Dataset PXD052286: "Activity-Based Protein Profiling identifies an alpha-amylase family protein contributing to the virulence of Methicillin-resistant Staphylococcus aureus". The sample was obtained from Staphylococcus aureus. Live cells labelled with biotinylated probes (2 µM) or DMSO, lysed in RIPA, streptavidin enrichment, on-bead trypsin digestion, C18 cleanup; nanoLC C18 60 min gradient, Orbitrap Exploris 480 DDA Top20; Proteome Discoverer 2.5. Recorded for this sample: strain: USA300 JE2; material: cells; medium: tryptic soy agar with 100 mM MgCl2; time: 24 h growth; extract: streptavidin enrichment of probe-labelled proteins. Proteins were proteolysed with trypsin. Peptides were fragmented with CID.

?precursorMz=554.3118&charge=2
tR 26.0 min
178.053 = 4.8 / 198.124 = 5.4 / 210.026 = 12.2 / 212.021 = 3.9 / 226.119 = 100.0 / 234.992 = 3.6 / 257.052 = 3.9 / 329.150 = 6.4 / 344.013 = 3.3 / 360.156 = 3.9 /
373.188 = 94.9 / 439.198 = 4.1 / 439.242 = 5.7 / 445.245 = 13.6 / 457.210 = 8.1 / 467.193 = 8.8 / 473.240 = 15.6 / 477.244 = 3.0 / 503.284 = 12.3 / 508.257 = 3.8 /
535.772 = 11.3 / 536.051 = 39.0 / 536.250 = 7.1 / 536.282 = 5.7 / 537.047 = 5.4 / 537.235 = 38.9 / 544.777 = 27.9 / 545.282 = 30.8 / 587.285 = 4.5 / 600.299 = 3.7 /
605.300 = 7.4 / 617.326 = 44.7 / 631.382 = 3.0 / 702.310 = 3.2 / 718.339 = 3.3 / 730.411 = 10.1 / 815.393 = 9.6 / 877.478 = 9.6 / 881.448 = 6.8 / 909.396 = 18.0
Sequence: LIYIGAGTSGR 85%
Elemental formula: C49H82N14O15
Theoretical neutral mass: 1106.6084 Da
Matched intensity: 4%
Bonds covered: 3 of 10
From protein: N-acetylmuramic acid 6-phosphate etherase (murQ, Q99X30)
Taxon: Staphylococcus aureus
Neutral mass: 1106.609 Da
Peak assignments:
mz,ion
605.300,y7+
881.448,y9+
587.285,y7-H2O+
631.382,b6+
477.244,y5+